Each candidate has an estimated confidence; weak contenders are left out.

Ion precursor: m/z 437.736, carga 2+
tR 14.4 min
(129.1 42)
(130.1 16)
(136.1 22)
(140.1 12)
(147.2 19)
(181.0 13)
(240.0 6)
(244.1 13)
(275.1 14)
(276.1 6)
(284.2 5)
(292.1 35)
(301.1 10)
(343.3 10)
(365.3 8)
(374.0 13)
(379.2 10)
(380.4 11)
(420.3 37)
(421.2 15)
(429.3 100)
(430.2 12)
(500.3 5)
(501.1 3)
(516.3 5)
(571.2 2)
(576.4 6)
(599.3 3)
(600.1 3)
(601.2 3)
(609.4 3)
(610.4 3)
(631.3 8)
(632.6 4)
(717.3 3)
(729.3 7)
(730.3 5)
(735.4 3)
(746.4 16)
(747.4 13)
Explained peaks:
  129.1 y1-H2O
  147.2 y1
  244.1 b2
  275.1 y2
  380.4 y6++
  516.3 y4
  600.1 b5
  631.3 y5
Leading candidate: DKDLQQK
Reliability: 35%
Could also be: ENSVAVQK (prob. 30%)
Another sequence also explains some of the peaks.
Observed mass: 873.457 Da

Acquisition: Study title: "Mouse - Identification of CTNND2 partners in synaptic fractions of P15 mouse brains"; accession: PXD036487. Organism(s): Mus musculus. The study seeks binding partners of the synaptic protein CTNND2 (delta-catenin) in developing synapses. Synaptic membrane fractions from postnatal day 15 mouse brains were immunoprecipitated with an anti-CTNND2 antibody or control rabbit IgG, and the bound proteins were identified by LC-MS/MS. Sample details: strain: Swiss; material: brain synaptic membrane fraction; time: postnatal day 15. The proteins were cleaved with trypsin. Note that the data were acquired on Orbitrap Fusion with HCD fragmentation. Expect fragment mass errors of up to 0.5 m/z.